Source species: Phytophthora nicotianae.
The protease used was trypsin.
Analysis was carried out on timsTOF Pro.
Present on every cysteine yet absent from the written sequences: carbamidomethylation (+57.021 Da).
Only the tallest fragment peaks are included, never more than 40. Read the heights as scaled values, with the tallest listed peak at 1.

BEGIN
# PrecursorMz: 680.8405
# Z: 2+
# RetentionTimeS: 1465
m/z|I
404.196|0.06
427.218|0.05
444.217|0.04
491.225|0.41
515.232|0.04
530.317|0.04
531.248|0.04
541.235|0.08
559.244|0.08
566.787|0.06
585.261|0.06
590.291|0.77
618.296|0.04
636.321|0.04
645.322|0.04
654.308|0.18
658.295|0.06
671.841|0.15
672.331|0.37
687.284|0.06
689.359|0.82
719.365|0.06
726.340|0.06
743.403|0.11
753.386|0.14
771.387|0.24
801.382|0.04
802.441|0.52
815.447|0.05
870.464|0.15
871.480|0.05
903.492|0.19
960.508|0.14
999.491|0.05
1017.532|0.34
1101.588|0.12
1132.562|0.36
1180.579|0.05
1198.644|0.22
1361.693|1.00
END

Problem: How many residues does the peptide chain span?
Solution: A total of 14 residues.

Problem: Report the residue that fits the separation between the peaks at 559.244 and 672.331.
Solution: Observed difference: 113.087. Matching residue: leucine or isoleucine (L/I). Residue mass: 113.084.

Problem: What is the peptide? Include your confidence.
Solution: DLN(+0.98)GGTLVVSGDGR 0.99

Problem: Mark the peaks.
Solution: y4+ 404.196, y5+ 491.225, y6+ 590.291, y7+ 689.359, y8+ 802.441, y9+ 903.492, y10+ 960.508, y11+ 1017.532, y12+ 1132.562, y12++ 566.787, b6+ 559.244, b7+ 672.331, b8+ 771.387, b9+ 870.464, b6-H2O+ 541.235, b7-H2O+ 654.308, b8-H2O+ 753.386, prec-H2O++ 671.841

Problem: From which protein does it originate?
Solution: Uncharacterized protein (L914_17635, W2MGI8), residues 560 to 573; number of other genes with the same peptide: 4.